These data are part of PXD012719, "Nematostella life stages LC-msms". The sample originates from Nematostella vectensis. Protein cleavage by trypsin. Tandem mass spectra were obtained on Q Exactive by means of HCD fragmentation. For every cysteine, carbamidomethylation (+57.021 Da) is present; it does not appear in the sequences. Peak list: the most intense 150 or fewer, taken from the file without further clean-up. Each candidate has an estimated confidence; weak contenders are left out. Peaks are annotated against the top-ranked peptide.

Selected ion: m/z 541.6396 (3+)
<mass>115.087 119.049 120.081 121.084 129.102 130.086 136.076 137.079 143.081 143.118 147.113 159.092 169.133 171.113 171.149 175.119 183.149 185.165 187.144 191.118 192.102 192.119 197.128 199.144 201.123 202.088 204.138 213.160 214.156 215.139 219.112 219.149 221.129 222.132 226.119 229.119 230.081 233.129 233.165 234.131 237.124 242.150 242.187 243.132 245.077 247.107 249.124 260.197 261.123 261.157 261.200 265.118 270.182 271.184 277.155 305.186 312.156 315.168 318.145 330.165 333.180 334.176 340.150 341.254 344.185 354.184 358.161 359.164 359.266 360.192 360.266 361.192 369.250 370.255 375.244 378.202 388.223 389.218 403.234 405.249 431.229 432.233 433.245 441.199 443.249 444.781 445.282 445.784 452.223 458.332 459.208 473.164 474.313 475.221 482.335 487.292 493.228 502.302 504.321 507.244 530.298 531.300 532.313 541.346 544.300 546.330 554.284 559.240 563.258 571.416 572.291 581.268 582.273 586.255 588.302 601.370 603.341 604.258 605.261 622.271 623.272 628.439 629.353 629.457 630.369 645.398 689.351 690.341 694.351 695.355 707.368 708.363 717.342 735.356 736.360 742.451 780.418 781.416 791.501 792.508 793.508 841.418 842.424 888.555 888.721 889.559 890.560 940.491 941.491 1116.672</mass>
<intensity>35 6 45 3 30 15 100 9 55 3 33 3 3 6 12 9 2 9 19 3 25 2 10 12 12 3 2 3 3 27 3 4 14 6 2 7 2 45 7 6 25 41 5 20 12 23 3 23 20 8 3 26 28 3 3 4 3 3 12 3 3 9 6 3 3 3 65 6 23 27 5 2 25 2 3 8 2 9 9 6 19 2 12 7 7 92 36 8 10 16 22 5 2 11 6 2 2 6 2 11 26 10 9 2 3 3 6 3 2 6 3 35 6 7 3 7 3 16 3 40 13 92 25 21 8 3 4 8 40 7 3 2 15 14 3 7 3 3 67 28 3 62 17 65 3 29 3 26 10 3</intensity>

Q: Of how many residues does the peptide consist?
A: Residues: 14.

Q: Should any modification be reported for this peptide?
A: No, none to report.

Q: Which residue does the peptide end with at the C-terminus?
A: K = lysine.

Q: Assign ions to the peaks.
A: 129.102 is y1-H2O | 130.086 is y1-NH3 | 136.076 is imm(Y) | 137.079 is imm(Y) 13C | 147.113 is y1 | 237.124 is a2 | 242.187 is y2-H2O | 247.107 is b2-H2O | 260.197 is y2 | 261.200 is y2 13C | 265.118 is b2 | 270.182 is int(GLV) | 271.184 is int(GLV) 13C | 318.145 is int(PYG) | 334.176 is int(YGL) | 340.150 is int(LED-H2O) | 341.254 is y3-H2O | 358.161 is int(LED) | 359.164 is int(LED) 13C | 359.266 is y3 | 360.192 is b3-H2O | 360.266 is y3 13C | 361.192 is b3-H2O 13C | 369.250 is int(GLVV) | 370.255 is int(GLVV) 13C | 378.202 is b3 | 431.229 is int(IPYG) | 432.233 is int(IPYG) 13C | 433.245 is int(YGLV) | 444.781 is y8(2+) | 445.282 is y8(2+) 13C | 445.784 is y8(2+) 13C2 | 458.332 is y4 | 459.208 is int(TLED) | 507.244 is b4 | 530.298 is int(PYGLV) | 531.300 is int(PYGLV) 13C | 571.416 is y5 | 604.258 is b5-H2O | 605.261 is b5-H2O 13C | 622.271 is b5 | 623.272 is b5 13C | 628.439 is y6 | 717.342 is b6-H2O | 735.356 is b6 | 736.360 is b6 13C | 791.501 is y7 | 792.508 is y7 13C | 793.508 is y7 13C2 | 888.555 is y8 | 889.559 is y8 13C | 890.560 is y8 13C2 | 1116.672 is y10

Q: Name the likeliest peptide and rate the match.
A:
1. YTLEDIPYGLVVIK (99%)